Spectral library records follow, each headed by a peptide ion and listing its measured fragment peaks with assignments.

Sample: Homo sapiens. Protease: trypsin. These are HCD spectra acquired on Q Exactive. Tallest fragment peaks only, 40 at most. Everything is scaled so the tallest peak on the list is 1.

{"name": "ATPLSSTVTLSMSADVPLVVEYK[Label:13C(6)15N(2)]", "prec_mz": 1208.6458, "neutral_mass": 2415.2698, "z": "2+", "peak_list": [[855.509, 1.00, "y7"], [1445.746, 0.46, "y13"], [546.303, 0.38, "y4"], [1659.882, 0.31, "y15"], [1227.673, 0.29, "y11"], [298.176, 0.26, "PLS internal"], [211.145, 0.26, "PL internal"], [954.573, 0.26, "y8"], [318.191, 0.23, "y2"], [447.234, 0.21, "y3"], [739.399, 0.21, "b8-H2O"], [183.150, 0.21, "PL-CO internal"], [1358.714, 0.18, "y12"], [538.324, 0.18, "PLVVE internal"], [468.245, 0.18], [429.222, 0.16, "y3-H2O"], [1558.842, 0.15, "y14"], [1140.642, 0.15, "y10"], [310.213, 0.15, "VPL internal"], [668.364, 0.14], [645.371, 0.14, "y5"], [567.315, 0.13], [1069.603, 0.13, "y9"], [721.388, 0.13], [450.235, 0.12], [640.331, 0.12, "b7-H2O"], [622.320, 0.12], [252.134, 0.12, "b3-H2O"], [280.166, 0.11, "PLS-H2O internal"], [840.442, 0.11, "b9-H2O"], [757.409, 0.11, "b8"], [409.282, 0.10, "VPLV internal"], [585.329, 0.10, "PLSSTV internal"], [470.264, 0.09, "b5"], [1034.605, 0.09], [367.197, 0.09], [935.521, 0.09], [953.538, 0.09, "b10-H2O"], [686.375, 0.09], [486.257, 0.08, "PLSST internal"]]}
ID confidence: 0.99

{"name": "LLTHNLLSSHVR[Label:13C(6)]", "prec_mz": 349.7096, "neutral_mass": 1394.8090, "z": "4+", "peak_list": [[591.332, 1.00, "y5"], [110.072, 0.85, "imm H"], [120.081, 0.59], [199.180, 0.38, "a2"], [704.415, 0.38, "y6"], [239.115, 0.35, "TH internal"], [233.165, 0.35], [504.298, 0.30, "y4"], [675.333, 0.26], [353.157, 0.25, "THN internal"], [209.138, 0.25, "y3(2+)"], [181.140, 0.25, "y1"], [417.267, 0.24, "y3"], [466.241, 0.23, "LTHN internal"], [356.873, 0.23, "y9(3+)"], [200.140, 0.23, "NL-CO internal"], [107.967, 0.22], [252.654, 0.20, "y4(2+)"], [173.129, 0.19], [195.088, 0.19], [280.208, 0.18, "y2"], [579.326, 0.18, "b5"], [358.151, 0.16], [276.170, 0.15], [931.539, 0.15, "y8"], [390.556, 0.14, "y10(3+)"], [508.262, 0.13], [136.076, 0.13], [573.319, 0.13, "y5-H2O"], [252.110, 0.12, "HN internal"], [228.135, 0.12, "NL internal"], [207.113, 0.11], [185.165, 0.11], [302.207, 0.11], [296.168, 0.11, "y5(2+)"], [166.061, 0.10], [330.698, 0.10], [365.197, 0.10, "HNL internal"], [464.267, 0.09], [523.335, 0.09]]}
ID confidence: 0.99

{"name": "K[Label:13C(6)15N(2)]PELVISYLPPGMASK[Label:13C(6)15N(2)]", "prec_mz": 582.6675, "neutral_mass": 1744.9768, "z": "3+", "peak_list": [[695.365, 1.00, "y7"], [136.076, 0.83, "imm Y"], [348.186, 0.43, "y7(2+)"], [120.081, 0.39], [903.471, 0.36], [598.313, 0.34, "y6"], [938.547, 0.33, "b8"], [233.165, 0.32], [660.383, 0.24], [775.483, 0.21, "b7"], [757.474, 0.19, "b7-H2O"], [589.345, 0.14], [575.366, 0.12, "b5"], [137.117, 0.11, "y1-H2O"], [199.181, 0.11], [688.451, 0.09, "b6"], [442.278, 0.09], [621.350, 0.09], [768.418, 0.09], [216.098, 0.09], [101.072, 0.09], [677.348, 0.08, "y7-H2O"], [284.197, 0.08], [559.253, 0.08], [227.176, 0.08], [758.467, 0.08], [261.159, 0.08], [564.326, 0.07], [272.172, 0.07], [788.444, 0.07], [159.092, 0.07], [340.186, 0.07, "PEL internal"], [299.659, 0.06, "y6(2+)"], [920.535, 0.06, "b8-H2O"], [155.128, 0.06, "y1"], [171.113, 0.06], [244.094, 0.06], [110.072, 0.06], [357.159, 0.06, "PGMA internal"], [242.159, 0.05, "y2"]]}
ID confidence: 0.99

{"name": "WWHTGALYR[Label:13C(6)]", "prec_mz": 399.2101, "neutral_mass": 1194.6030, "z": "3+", "peak_list": [[130.066, 1.00], [159.092, 0.56, "imm W"], [170.061, 0.44], [686.391, 0.43, "y6"], [585.344, 0.42, "y5"], [110.072, 0.40, "imm H"], [132.081, 0.40], [181.139, 0.32, "y1"], [344.203, 0.30, "y2"], [324.146, 0.22, "WH internal"], [327.178, 0.19, "y2-NH3"], [195.088, 0.17], [412.232, 0.16, "y7(2+)"], [457.289, 0.16, "y3"], [136.076, 0.13, "imm Y"], [336.144, 0.12], [378.198, 0.12], [668.382, 0.11, "y6-H2O"], [516.762, 0.11], [403.226, 0.10, "y7-H2O(2+)"], [269.677, 0.10], [159.080, 0.10], [516.258, 0.09], [487.753, 0.09], [199.073, 0.09], [1233.358, 0.09], [223.156, 0.09], [948.498, 0.08], [286.742, 0.08], [401.636, 0.08], [973.312, 0.08], [219.188, 0.08], [496.758, 0.08, "y8-NH3(2+)"], [395.933, 0.07], [149.233, 0.07], [212.168, 0.07], [105.070, 0.07], [136.037, 0.06], [115.534, 0.06]]}
ID confidence: 0.99

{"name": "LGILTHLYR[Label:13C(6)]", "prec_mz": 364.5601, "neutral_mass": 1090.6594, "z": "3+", "peak_list": [[143.118, 1.00, "a2"], [594.343, 0.72, "y4"], [695.391, 0.68, "y5"], [348.200, 0.61, "y5(2+)"], [235.120, 0.55], [111.118, 0.53], [110.072, 0.52, "imm H"], [120.081, 0.50], [297.678, 0.45, "y4(2+)"], [199.181, 0.45], [808.477, 0.43, "y6"], [181.140, 0.40, "y1"], [457.285, 0.37, "y3"], [240.137, 0.35], [171.113, 0.34, "b2"], [404.742, 0.33, "y6(2+)"], [268.155, 0.33], [502.306, 0.31], [381.722, 0.27], [235.548, 0.26], [300.490, 0.26], [268.212, 0.26], [344.718, 0.23], [344.204, 0.22, "y2"], [484.622, 0.22], [135.117, 0.20], [292.079, 0.20]]}
ID confidence: 0.99